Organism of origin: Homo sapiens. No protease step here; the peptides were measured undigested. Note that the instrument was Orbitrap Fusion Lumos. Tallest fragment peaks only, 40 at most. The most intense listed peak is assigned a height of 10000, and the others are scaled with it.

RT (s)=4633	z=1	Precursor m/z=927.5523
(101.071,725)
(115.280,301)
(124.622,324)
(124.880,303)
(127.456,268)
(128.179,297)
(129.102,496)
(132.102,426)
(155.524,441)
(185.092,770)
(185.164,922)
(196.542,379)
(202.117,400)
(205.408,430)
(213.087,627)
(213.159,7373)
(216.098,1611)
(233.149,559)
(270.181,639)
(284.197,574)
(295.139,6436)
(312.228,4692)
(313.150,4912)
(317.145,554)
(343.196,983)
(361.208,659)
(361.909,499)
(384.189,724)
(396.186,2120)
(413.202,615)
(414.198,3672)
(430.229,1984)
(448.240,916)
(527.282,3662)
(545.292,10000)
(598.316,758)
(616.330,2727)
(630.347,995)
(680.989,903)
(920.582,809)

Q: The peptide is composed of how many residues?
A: Residue count: 9.

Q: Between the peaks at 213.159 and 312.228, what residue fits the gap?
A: Delta = 99.069; match: valine (V) (residue mass 99.068).

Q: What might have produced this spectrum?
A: IVVAPSQTL 99%

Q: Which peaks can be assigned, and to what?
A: 101.071: Imm-Q; 132.102: y1; 185.092: int. PS; 185.164: a2; 213.159: b2; 216.098: int. SQ; 233.149: y2; 270.181: int. VVA; 295.139: int. PSQ-H2O; 312.228: b3; 313.150: int. PSQ; 317.145: int. SQT; 343.196: y3-H2O; 361.208: y3; 384.189: int. APSQ; 414.198: int. PSQT; 430.229: y4-H2O; 448.240: y4; 527.282: y5-H2O; 545.292: y5; 598.316: y6-H2O; 616.330: y6